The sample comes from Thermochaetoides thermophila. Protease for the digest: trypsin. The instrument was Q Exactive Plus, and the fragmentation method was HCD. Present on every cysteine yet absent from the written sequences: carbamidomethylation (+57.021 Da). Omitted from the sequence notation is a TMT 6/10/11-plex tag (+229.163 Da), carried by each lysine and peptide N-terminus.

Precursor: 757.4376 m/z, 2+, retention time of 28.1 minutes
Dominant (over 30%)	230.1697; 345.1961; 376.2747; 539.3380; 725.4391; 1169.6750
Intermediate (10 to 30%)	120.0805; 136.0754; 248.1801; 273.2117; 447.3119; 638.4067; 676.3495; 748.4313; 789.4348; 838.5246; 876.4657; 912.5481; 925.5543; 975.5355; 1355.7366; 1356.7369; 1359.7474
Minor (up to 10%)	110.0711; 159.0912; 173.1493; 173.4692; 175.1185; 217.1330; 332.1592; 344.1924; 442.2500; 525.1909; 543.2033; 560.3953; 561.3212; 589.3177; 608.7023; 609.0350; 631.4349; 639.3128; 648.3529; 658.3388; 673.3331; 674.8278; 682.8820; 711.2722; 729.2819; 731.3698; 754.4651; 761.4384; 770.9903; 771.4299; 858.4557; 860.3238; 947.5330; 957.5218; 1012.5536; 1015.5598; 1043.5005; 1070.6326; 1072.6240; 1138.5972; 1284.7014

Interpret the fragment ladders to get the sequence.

The precursor's neutral mass is 1512.861 Da, given m/z 757.4376 and charge 2+.

y series read C-terminus first; origin at water plus a proton (19.018):
y1 376.2747: +357.2569 = K(+229.16)
y2 539.3380: +163.0633 = Y
y3 638.4067: +99.0687 = V
y4 725.4391: +87.0324 = S
y5 838.5246: +113.0855 = L/I
y6 925.5543: +87.0297 = S
y7 1072.6240: +147.0697 = F
y8 1169.6750: +97.0510 = P
The whole peptide (MH+) lies 344.19 above the last y ion, matching D with the terminal +229.16

b series | from N-terminus | start H+ (1.007):
b1 345.1961: +344.1888 = D with the terminal +229.16
b2 442.2500: +97.0539 = P
b3 589.3177: +147.0677 = F
b4 676.3495: +87.0318 = S
b5 789.4348: +113.0853 = L/I
b6 876.4657: +87.0309 = S
b7 975.5355: +99.0698 = V
b8 1138.5972: +163.0617 = Y
End of the b ladder to MH+ - H2O: 357.26 = K(+229.16)

DPFSISVYK matches; calculated mass 1512.859 Da. These steps cannot tell L from I.

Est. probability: 99%
Peaks accounted for:
376.2747  y1
539.3380  y2
638.4067  y3
725.4391  y4
838.5246  y5
925.5543  y6
1072.6240  y7
1169.6750  y8
345.1961  b1
442.2500  b2
589.3177  b3
676.3495  b4
789.4348  b5
876.4657  b6
975.5355  b7
1138.5972  b8
658.3388  b4-H2O
771.4299  b5-H2O
858.4557  b6-H2O
957.5218  b7-H2O
561.3212  a3
648.3529  a4
761.4384  a5
947.5330  a7
748.4313  precursor-H2O++
332.1592  int(PFS)
120.0805  immonium F
136.0754  immonium Y
230.1697  intact tag